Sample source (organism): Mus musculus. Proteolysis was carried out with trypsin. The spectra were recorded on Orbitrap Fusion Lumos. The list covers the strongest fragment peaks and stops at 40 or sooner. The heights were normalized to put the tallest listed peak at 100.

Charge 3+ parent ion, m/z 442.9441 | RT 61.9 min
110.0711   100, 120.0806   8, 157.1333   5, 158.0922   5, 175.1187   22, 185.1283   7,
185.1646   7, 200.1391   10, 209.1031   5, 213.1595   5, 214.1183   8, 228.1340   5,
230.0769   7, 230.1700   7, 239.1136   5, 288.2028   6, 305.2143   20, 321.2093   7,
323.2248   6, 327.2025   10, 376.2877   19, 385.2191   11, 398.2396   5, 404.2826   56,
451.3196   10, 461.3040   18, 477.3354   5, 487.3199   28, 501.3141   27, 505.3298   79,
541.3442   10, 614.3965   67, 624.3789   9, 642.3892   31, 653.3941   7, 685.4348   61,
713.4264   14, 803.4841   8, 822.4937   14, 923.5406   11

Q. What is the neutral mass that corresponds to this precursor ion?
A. Taking the proton mass 1.00728 off the m/z and then multiplying by 3 gives 1325.810 Da.

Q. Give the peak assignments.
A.
y1 +R	175.1187
y2 +I	288.2028
y4 +VN	501.3141
y5 +L	614.3965
y6 +A	685.4348
y7 +H	822.4937
y8 +T	923.5406
b1 +(+304.21)-V	404.2826
b2 +T	505.3298
b3 +H	642.3892
b4 +A	713.4264
y1-NH3	158.0922
y3-NH3	385.2191
b2-H2O	487.3199
b3-H2O	624.3789
a1	376.2877
a2	477.3354
internal-AL-CO	157.1333
internal-AL	185.1283
internal-LV-CO	185.1646
internal-NI-CO	200.1391
internal-HA	209.1031
internal-LV	213.1595
internal-VN	214.1183
internal-NI	228.1340
internal-TH	239.1136
internal-LVN	327.2025
internal-ALVN	398.2396
immonium H	110.0711
tag ion	305.2143

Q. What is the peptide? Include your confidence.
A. (+304.21)-VTHALVNIR - near certain

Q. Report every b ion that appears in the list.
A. b1, b2, b3 and b4.

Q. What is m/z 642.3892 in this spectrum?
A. mz=642.3892; ion=b3; description=the first 3 residues (VTH), charge 1+

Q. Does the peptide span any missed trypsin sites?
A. No missed sites.

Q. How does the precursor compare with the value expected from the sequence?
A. 0.0 ppm, based on a calculated m/z of 442.9441.